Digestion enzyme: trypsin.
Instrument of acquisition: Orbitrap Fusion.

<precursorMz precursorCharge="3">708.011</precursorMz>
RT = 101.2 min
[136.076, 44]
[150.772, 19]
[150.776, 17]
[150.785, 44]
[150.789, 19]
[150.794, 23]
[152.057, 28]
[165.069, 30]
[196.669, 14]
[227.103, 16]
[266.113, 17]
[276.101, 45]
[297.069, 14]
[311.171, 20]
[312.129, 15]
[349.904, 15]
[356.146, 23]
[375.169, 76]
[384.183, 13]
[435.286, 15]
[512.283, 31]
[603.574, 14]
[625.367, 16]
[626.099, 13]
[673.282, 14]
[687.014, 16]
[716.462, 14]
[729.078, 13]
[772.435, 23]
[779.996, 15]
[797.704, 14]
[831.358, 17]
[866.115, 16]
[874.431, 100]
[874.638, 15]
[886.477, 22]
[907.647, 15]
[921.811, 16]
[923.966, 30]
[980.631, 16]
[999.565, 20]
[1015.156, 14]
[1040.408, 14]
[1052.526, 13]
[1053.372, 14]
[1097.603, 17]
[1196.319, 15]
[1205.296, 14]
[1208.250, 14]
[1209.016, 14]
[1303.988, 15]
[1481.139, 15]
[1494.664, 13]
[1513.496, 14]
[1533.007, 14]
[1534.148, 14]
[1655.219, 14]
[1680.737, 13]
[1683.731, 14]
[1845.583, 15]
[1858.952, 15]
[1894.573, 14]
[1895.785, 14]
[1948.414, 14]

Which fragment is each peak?
512.283 is y4 | 625.367 is y5 +I | 772.435 is y6 +F | 886.477 is y7 +N | 999.565 is y8 +L | 874.431 is y14^2 | 923.966 is y15^2 +V | 276.101 is b2 +M(+15.99)Q | 375.169 is b3 +V | 831.358 is b7 | 311.171 is b3-64 | 356.146 is internal PEE | 136.076 is Y immonium

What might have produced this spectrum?
M(+15.99)QVPEETYELNFILHDK
Posterior probability: 99%